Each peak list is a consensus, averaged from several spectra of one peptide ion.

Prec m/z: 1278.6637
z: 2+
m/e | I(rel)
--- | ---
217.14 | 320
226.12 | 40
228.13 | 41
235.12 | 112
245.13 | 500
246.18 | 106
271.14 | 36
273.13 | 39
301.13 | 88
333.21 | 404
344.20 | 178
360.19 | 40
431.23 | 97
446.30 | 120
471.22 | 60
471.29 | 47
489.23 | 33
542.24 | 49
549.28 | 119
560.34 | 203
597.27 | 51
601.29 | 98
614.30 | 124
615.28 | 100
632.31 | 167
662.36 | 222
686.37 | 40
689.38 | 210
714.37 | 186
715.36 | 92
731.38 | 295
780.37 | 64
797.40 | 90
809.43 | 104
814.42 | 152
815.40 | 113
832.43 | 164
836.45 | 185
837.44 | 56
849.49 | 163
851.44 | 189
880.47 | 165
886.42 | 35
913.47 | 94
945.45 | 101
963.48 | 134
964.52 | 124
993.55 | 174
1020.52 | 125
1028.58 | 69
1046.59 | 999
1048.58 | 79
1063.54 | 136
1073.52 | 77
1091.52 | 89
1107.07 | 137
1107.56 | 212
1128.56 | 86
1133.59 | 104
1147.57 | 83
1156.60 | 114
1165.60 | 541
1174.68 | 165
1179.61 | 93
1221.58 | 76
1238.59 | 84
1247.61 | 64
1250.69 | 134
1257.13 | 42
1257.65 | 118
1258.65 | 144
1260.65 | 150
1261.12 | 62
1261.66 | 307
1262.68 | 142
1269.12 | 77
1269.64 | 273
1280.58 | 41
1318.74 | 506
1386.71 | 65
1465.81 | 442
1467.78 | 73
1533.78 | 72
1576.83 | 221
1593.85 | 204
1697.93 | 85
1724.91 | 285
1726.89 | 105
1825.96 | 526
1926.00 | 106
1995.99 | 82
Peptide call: MLVSSNVTMQFGSKPLFENISVK
How sure: 99%
Mods: none; Intensity explained: 59%; Species: Escherichia coli; Residues the ladder does not order: M1-L2, S5-N6, G12-S13, P15-L16, V22-K23
Labelled peaks: 1046.59 (y9); 1825.96 (y16); 1318.74 (y12); 245.13 (b2); 1465.81 (y13); 333.21 (y3); 217.14 (a2); 731.38 (b7); 1724.91 (y15); 1576.83 (y14-NH3); 1107.56 (y20(2+) isotope); 689.38 (y6); 1593.85 (y14); 560.34 (y5); 836.45 (y7); 344.20 (b3); 632.31 (b6); 1174.68 (y10); 832.43 (b8); 814.42 (b8-H2O); 1107.07 (y20(2+)); 1063.54 (a10); 614.30 (b6-H2O); 446.30 (y4); 1156.60 (y21(2+)); 815.40 (b8-NH3); 246.18 (y2); 945.45 (b9-H2O); 615.28 (b6-NH3); 601.29 (internal PLFEN); 431.23 (b4); 913.47 (y16(2+)); 1091.52 (b10); 1238.59 (b11); 1147.57 (b21-NH3(2+)); 1073.52 (b10-H2O); 1221.58 (b11-NH3); 1028.58 (y9-H2O); 837.44 (y7 isotope); 228.13 (internal NI)

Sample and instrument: Sample from Escherichia coli. Which fragmentation method? HCD.